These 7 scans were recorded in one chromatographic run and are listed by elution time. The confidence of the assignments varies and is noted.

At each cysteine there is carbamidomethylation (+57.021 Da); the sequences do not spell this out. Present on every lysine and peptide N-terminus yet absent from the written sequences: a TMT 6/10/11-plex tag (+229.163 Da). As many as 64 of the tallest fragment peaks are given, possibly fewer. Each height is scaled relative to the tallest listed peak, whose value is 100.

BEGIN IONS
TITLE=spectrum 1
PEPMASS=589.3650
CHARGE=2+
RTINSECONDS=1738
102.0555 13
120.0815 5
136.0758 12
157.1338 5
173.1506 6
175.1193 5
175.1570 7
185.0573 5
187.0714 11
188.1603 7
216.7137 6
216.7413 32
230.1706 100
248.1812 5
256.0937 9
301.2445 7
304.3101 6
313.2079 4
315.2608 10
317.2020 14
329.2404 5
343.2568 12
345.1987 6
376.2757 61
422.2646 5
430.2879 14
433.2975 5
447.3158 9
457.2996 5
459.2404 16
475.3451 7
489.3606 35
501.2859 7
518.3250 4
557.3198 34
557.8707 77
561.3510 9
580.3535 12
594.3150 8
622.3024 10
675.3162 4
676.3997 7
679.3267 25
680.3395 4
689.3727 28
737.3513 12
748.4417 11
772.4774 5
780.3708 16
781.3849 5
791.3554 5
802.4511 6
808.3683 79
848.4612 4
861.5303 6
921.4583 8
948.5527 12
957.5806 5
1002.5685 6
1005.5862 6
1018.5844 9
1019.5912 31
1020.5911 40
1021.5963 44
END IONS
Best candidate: SLGSDLK (low); or SIGSDLK (very low); or SLGSDIK (very low)
Peak labels for the leading candidate: 230.1706 tag ion, 317.2020 b1, 376.2757 y1, 422.2646 y6-18^2, 430.2879 b2, 489.3606 y2, 580.3535 p-18^2, 689.3727 b5, 748.4417 y5, 802.4511 b6, 861.5303 y6

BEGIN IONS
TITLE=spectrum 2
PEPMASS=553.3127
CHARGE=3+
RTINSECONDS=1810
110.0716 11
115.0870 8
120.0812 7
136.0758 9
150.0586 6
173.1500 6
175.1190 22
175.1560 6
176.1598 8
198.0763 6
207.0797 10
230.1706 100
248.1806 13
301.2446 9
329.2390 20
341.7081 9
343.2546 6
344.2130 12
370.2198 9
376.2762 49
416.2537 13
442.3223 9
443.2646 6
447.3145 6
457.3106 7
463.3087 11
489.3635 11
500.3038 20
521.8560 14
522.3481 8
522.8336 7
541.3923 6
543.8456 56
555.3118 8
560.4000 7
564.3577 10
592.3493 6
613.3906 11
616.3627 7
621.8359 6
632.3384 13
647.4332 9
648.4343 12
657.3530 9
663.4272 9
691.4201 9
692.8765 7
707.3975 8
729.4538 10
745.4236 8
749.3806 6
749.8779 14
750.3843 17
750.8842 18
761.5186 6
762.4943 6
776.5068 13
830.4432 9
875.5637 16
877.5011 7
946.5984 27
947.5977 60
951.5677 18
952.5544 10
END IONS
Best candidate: REGPPFISEAAVR (fairly high)
PTMs: only the fixed ones | Precursor mass error: +0.7 ppm
Peak labels: 120.0812 imm(F), 175.1190 y1, 230.1706 tag ion, 416.2537 y4, 555.3118 b3-17, 621.8359 b9^2, 632.3384 y6, 657.3530 b10^2, 692.8765 b11^2, 745.4236 y7

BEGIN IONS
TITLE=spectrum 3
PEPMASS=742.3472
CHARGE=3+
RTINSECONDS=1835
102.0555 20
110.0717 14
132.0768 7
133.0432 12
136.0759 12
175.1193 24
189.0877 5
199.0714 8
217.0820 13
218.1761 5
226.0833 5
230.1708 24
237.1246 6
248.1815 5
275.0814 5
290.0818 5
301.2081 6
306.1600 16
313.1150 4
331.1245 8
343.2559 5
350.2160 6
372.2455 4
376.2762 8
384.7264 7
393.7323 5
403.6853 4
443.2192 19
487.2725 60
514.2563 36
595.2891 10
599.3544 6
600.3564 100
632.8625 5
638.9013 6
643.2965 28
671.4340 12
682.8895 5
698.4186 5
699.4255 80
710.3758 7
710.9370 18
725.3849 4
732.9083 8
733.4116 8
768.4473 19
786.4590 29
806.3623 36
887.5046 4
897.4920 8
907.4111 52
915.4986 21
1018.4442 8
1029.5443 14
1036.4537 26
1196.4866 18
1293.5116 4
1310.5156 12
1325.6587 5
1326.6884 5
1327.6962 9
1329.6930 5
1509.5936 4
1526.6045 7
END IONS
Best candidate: AADLVSENCETYEAHMR (high)
PTMs: only the fixed ones | Precursor mass error: +4.8 ppm
Peak labels: 102.0555 imm(E), 110.0717 imm(H), 133.0432 imm(C(cam)), 136.0759 imm(Y), 175.1193 y1, 189.0877 internal SE-28, 199.0714 internal SE-18, 217.0820 internal SE, 230.1708 tag ion, 275.0814 internal NC, 290.0818 internal CE, 301.2081 b1, 306.1600 y2, 313.1150 internal SEN-18, 331.1245 internal SEN, 372.2455 b2, 403.6853 y6^2, 443.2192 y3, 487.2725 b3, 514.2563 y4, 600.3564 b4, 643.2965 y5, 671.4340 a5, 699.4255 b5, 768.4473 b6-18, 786.4590 b6, 806.3623 y6, 887.5046 a7, 897.4920 b7-18, 907.4111 y7, 915.4986 b7, 1018.4442 y8-18, 1029.5443 b8, 1036.4537 y8, 1196.4866 y9, 1293.5116 y10-17, 1526.6045 y12

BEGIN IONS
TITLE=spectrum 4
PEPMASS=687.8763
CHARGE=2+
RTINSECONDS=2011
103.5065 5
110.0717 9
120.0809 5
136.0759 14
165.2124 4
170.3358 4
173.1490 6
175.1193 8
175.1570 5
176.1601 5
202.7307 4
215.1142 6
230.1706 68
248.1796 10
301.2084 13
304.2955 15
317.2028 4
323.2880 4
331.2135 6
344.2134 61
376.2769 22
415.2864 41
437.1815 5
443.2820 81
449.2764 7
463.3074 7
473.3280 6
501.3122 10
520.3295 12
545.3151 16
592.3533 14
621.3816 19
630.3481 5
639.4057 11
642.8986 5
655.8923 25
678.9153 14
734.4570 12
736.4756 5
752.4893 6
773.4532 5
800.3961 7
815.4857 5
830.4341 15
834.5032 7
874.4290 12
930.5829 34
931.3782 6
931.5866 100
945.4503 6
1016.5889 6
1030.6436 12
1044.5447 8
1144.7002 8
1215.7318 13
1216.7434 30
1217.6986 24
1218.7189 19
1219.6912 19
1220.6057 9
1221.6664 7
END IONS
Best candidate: SIDAEELGVGR (fairly high)
PTMs: only the fixed ones | Precursor mass error: +2.0 ppm
Peak labels: 175.1193 y1, 215.1142 y2-17, 230.1706 tag ion, 317.2028 b1, 331.2135 y3, 501.3122 y5, 545.3151 b3, 630.3481 y6, 830.4341 y8, 874.4290 b6, 945.4503 y9, 1044.5447 b8
Looks chimeric with: NVPVITGSK [z=2] - 376.2769 y1, 443.2820 b2, 463.3074 y2, 520.3295 y3, 639.4057 b4, 734.4570 y5, 752.4893 b5, 930.5829 y7

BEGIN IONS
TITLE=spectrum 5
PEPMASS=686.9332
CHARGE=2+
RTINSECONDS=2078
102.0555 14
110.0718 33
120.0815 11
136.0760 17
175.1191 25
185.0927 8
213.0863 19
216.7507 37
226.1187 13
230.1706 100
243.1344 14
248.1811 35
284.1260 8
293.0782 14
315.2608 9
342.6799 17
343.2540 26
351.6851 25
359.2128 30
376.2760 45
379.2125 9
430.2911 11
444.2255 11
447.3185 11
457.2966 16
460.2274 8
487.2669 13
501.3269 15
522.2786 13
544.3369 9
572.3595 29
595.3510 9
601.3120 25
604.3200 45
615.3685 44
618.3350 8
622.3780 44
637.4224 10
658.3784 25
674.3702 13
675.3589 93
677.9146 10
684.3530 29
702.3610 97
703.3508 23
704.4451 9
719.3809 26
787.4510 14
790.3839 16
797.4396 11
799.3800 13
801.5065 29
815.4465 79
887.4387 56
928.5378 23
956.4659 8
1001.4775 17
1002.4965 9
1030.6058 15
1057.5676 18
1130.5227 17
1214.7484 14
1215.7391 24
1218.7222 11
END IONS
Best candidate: LSAAPSLQK (fairly high)
PTMs: only the fixed ones | Precursor mass error: +2.0 ppm
Peak labels: 230.1706 tag ion, 315.2608 a1, 343.2540 b1, 376.2760 y1, 430.2911 b2, 501.3269 b3, 572.3595 b4, 677.9146 p-18^2, 704.4451 y4, 801.5065 y5, 1030.6058 y8
Looks chimeric with: QENTIIENPDAPQGFR [z=3] - 175.1191 y1, 601.3120 b3, 604.3200 y5, 675.3589 y6, 702.3610 b4, 790.3839 y7, 815.4465 b5, 887.4387 y8, 1001.4775 y9, 1057.5676 b7, 1130.5227 y10

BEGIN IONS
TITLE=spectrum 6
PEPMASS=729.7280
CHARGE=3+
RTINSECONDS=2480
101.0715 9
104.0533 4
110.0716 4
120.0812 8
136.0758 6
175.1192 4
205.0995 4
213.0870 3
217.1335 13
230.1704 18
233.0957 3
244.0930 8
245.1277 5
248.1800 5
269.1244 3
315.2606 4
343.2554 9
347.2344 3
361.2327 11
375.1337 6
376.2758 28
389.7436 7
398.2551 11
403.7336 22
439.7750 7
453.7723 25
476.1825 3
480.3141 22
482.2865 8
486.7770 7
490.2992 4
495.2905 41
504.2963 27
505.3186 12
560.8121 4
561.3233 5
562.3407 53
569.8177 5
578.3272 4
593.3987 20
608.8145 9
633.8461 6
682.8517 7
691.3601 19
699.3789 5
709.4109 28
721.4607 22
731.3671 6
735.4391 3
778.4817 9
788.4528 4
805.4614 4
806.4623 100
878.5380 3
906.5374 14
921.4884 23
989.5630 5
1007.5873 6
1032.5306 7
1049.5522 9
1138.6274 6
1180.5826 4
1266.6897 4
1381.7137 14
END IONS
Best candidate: LHLQGQTMQDPFGEK (high)
PTMs: only the fixed ones | Precursor mass error: +2.8 ppm
Peak labels: 101.0715 imm(Q), 104.0533 imm(M), 110.0716 imm(H), 120.0812 imm(F), 205.0995 internal FG, 213.0870 internal DP, 217.1335 internal PF-28, 230.1704 tag ion, 233.0957 internal TM, 244.0930 internal QD, 245.1277 internal PF, 315.2606 a1, 343.2554 b1, 361.2327 b4^2, 375.1337 internal MQD, 376.2758 y1, 389.7436 b5^2, 403.7336 y5^2, 453.7723 b6^2, 476.1825 internal TMQD, 480.3141 b2, 495.2905 b7-18^2, 504.2963 b7^2, 505.3186 y2, 560.8121 b8-18^2, 562.3407 y3, 569.8177 b8^2, 593.3987 b3, 633.8461 b9^2, 682.8517 b10-17^2, 691.3601 b10^2, 709.4109 y4, 721.4607 b4, 731.3671 b11-17^2, 778.4817 b5, 788.4528 y5-18, 806.4623 y5, 878.5380 a6, 906.5374 b6, 921.4884 y6, 1007.5873 b7, 1032.5306 y7-17, 1049.5522 y7, 1138.6274 b8, 1180.5826 y8, 1266.6897 b9, 1381.7137 b10

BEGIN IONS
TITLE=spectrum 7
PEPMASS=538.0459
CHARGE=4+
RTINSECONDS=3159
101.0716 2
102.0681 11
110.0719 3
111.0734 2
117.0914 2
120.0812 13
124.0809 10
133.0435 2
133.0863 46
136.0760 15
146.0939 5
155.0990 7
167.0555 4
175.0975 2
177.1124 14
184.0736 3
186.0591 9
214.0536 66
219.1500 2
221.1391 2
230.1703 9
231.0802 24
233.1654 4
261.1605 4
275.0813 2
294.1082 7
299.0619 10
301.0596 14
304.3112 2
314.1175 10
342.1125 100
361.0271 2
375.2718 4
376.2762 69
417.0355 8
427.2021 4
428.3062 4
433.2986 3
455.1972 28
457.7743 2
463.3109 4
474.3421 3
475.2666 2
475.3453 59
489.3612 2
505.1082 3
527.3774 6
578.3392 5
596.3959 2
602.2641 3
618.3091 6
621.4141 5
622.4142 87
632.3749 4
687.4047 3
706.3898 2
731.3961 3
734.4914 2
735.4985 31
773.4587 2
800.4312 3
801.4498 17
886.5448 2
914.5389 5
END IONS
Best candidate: MEGALASLAQELQDSK (fairly high)
PTMs: only the fixed ones | Precursor mass error: +2.0 ppm
Peak labels: 101.0716 imm(Q), 230.1703 tag ion, 376.2762 y1, 463.3109 y2, 578.3392 y3, 618.3091 b4, 706.3898 y4, 731.3961 b5

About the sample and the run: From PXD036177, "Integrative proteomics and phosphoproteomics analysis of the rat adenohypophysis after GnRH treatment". Taxon: Rattus norvegicus. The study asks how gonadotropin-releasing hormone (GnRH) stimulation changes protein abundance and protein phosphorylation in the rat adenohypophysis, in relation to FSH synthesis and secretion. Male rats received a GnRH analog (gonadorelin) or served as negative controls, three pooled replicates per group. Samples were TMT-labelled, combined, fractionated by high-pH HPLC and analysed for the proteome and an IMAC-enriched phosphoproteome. Peptides were generated by digestion with trypsin. Measured on Q Exactive HF (HCD).